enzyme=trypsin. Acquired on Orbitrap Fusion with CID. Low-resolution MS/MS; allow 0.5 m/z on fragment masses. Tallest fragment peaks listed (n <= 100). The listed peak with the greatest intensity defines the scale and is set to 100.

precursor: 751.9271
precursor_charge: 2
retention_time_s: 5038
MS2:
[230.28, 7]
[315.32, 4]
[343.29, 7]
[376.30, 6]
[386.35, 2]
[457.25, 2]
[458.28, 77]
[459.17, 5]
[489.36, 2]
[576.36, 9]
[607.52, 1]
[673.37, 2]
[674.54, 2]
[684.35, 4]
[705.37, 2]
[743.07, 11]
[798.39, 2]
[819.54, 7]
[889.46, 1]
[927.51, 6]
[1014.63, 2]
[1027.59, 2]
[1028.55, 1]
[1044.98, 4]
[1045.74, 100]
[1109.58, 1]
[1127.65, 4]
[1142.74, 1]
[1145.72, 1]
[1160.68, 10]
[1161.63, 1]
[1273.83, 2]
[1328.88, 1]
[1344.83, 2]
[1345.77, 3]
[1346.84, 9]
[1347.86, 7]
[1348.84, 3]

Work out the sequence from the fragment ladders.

Given a precursor m/z of 751.9271 and a charge of 2+, the neutral mass equals 1501.840 Da.

The y ions, taken from the C-terminus, build up from water plus a proton (19.018):
y1 376.30: +357.28 = K(+229.16)
y2 489.36: +113.06 = L/I
y3 576.36: +87.00 = S
y4 705.37: +129.01 = E
y5 819.54: +114.17 = N
y7 1045.74: +226.20 = maybe E + P, or L/I + L/I; order not shown
y8 1160.68: +114.94 = D
What remains between the final y ion and the whole peptide (MH+)? 342.17 = L/I with the terminal +229.16

Take a proton (1.007) as the start and read the b series from the N-terminus:
b1 343.29: +342.28 = L/I with the terminal +229.16
b2 458.28: +114.99 = D
b4 684.35: +226.07 = maybe E + P, or L/I + L/I; order not shown
b5 798.39: +114.04 = N
b6 927.51: +129.12 = E
b7 1014.63: +87.12 = S
b8 1127.65: +113.02 = L/I
The whole peptide (MH+ - H2O) lies 357.19 above the last b ion, matching K(+229.16)

From these steps alone: (+229.16)-LD{226.07}NESLK(+229.16). L = Leu or Ile.

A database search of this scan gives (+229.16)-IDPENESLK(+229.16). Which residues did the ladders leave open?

Gap 226.07 -> PE (226.095)
Total: 1501.839 Da calculated, 1501.840 Da from the precursor.

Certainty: 99%
Peak identities: y1 +K(+229.16) (376.30); y2 +L (489.36); y3 +S (576.36); y4 +E (705.37); y5 +N (819.54); y7 +PE (1045.74); y8 +D (1160.68); b1 +(+229.16)-I (343.29); b2 +D (458.28); b4 +PE (684.35); b5 +N (798.39); b6 +E (927.51); b7 +S (1014.63); b8 +L (1127.65); y7-H2O (1027.59); b8-H2O (1109.58); a1 (315.32); p-H2O 2+ (743.07); b2 13C (459.17); y8 13C (1161.63)